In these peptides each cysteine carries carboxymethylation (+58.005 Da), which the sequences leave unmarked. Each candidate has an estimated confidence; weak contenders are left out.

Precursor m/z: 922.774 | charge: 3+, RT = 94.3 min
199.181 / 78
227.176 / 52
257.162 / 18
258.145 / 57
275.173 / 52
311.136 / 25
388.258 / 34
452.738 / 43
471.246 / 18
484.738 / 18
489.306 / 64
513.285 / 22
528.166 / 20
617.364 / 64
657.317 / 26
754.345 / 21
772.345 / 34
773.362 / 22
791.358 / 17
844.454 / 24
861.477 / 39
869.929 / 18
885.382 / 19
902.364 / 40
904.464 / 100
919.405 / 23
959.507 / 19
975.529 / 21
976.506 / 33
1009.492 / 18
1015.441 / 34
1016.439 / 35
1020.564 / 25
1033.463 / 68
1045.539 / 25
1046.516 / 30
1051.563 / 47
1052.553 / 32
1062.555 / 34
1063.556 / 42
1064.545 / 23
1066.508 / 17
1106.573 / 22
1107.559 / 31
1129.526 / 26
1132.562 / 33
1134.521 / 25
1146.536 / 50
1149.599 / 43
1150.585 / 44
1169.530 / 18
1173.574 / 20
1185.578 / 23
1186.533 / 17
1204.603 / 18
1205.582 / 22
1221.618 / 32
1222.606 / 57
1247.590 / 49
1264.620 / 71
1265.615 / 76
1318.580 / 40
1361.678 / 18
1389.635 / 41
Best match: LLEDGEDFNLGDALDSSNSR[Deamidated]QTIQK
Posterior probability: 90%
Mods: citrullination on R20
Chemical formula: C115H184N32O47
Monoisotopic mass: 2765.2992 Da
Explained intensity: 60%
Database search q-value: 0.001
Protein match: Keratin 18 (KRT18, A0A5G2RBD3)
Organism: Sus scrofa
Neutral mass: 2765.300 Da
Peak assignments: a2 at 199.181, y11 isotope at 1265.615, y11 at 1264.620, b9 at 1033.463, y4 at 489.306, y5 at 617.364, y2-17 at 258.145, y2 at 275.173, b2 at 227.176, b10 at 1146.536, y11-17 at 1247.590, y10 at 1149.599, y9 isotope at 1063.556, b13 at 1389.635, b12 at 1318.580, y7 at 861.477, b9-17 at 1016.439, y9 at 1062.555, b7 at 772.345, b9-18 at 1015.441, y3 at 388.258, y10-17 at 1132.562, y19-18(2+) at 1046.516, b6 at 657.317, b10-17 at 1129.526, y9-17 at 1045.539, y7-17 at 844.454, b8 at 919.405, b7-18 at 754.345, y8 at 975.529, y2-18 at 257.162, b4 at 471.246, b11-17 at 1186.533

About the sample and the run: This one is from Sus scrofa. The sample: material: vocal fold; treatment: decellularized. The protease here was trypsin. The measurements were made on Orbitrap Fusion.